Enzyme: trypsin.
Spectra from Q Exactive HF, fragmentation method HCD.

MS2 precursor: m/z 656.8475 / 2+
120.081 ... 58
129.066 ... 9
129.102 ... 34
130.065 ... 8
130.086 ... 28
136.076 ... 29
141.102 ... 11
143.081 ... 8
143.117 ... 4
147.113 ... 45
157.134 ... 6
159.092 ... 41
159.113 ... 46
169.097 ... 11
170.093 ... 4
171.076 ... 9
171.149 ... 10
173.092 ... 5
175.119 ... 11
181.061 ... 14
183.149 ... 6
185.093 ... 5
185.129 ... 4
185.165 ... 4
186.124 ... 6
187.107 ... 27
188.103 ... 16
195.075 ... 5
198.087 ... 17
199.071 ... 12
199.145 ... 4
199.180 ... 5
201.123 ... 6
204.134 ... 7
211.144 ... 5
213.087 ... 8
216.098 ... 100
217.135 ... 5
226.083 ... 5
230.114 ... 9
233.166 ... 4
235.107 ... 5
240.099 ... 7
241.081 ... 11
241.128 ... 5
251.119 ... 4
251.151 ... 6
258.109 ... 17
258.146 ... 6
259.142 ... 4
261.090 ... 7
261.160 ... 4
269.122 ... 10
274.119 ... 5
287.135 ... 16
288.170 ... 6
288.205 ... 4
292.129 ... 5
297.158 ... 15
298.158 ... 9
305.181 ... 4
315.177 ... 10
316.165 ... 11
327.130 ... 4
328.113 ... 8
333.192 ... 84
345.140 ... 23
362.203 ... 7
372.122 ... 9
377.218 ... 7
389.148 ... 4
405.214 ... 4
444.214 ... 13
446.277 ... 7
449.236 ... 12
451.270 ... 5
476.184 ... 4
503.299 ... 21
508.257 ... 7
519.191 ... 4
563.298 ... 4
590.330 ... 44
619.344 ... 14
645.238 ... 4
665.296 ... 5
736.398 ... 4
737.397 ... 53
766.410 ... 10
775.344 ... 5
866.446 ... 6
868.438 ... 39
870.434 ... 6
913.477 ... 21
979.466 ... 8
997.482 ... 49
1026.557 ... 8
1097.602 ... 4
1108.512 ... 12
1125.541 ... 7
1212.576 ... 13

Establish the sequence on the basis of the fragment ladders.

Since the precursor at m/z 656.8475 has charge 2+, its neutral mass is 1311.680 Da.

y ions: C-terminus first, starting mass water plus a proton (19.018):
y1 147.113: +128.095 = K
y2 204.134: +57.021 = G
y3 305.181: +101.047 = T
y4 362.203: +57.022 = G
y5 449.236: +87.033 = S
y7 619.344: +170.108 = a mass that would fit A + V, or G + L/I
y8 766.410: +147.066 = F
y9 913.477: +147.067 = F
y10 1026.557: +113.080 = L/I
y11 1097.602: +71.045 = A
Gap between the last y ion and the whole peptide (MH+): 215.09 = a mass that would fit N + T, or Q + S

Series: b; read from: N-terminus; start: a proton (1.007):
b2 216.098: +215.091 = a mass that would fit N + T, or Q + S
b3 287.135: +71.037 = A

These singly charged ions give only part of the sequence: <215.091>ALFF<170.108>SGTGK. Read L as L or I.

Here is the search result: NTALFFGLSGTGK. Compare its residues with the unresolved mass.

- NT: calculated 215.091, observed 215.091
- GL: calculated 170.106, observed 170.108
Whole peptide: calculated 1311.682 Da, measured 1311.680.

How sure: firm, 99%
Assigned peaks:
y1: 147.113
y2: 204.134
y3: 305.181
y4: 362.203
y5: 449.236
y7: 619.344
y8: 766.410
y9: 913.477
y10: 1026.557
y11: 1097.602
b2: 216.098
b3: 287.135
y1-H2O: 129.102
y1-NH3: 130.086
y2-H2O: 186.124
y2-NH3: 187.107
b2-H2O: 198.087
b2-NH3: 199.071
b3-H2O: 269.122
a2: 188.103
a3: 259.142
GLS internal: 258.146
FGLS internal: 405.214
imm F: 120.081